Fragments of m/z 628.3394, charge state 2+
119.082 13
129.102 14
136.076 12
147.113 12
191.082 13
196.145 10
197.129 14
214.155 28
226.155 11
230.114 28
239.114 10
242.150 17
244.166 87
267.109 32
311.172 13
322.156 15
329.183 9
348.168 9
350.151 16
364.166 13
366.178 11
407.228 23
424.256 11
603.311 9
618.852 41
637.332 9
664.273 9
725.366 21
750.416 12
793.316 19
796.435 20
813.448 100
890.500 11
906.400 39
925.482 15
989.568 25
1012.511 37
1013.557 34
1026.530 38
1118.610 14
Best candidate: HEVASLLFDPK
Estimated confidence: very high, 99%
Other candidates: n/a
Theoretical neutral mass: 1254.6608 Da
Cleavages seen: 7 of 10
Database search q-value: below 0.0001
Source protein: HEAT repeat-containing protein 1 (Heatr1, A0A8C2MP98)
Precursor neutral mass: 1254.664 Da
Order taken from the database: A4-L6, F8-D9
Annotated peaks: 147.113 -> y1 | 244.166 -> y2 | 890.500 -> y8 | 989.568 -> y9 | 1118.610 -> y10 | 267.109 -> b2 | 366.178 -> b3 | 637.332 -> b6 | 750.416 -> b7 | 1012.511 -> b9 | 129.102 -> y1-H2O | 226.155 -> y2-H2O | 348.168 -> b3-H2O | 239.114 -> a2

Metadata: This one is from Cricetulus griseus. Conditions of this sample: strain: CHO-K1GS (non-antibody producing); material: cell pellet; medium: CD FortiCHO with 4 mM L-glutamine; treatment: cycloheximide before harvest; dose: 100 µg/ml for 5 min; time: 96 h (exponential phase). Proteins were subjected to digestion with trypsin. How were the spectra acquired? On Orbitrap Eclipse, using HCD.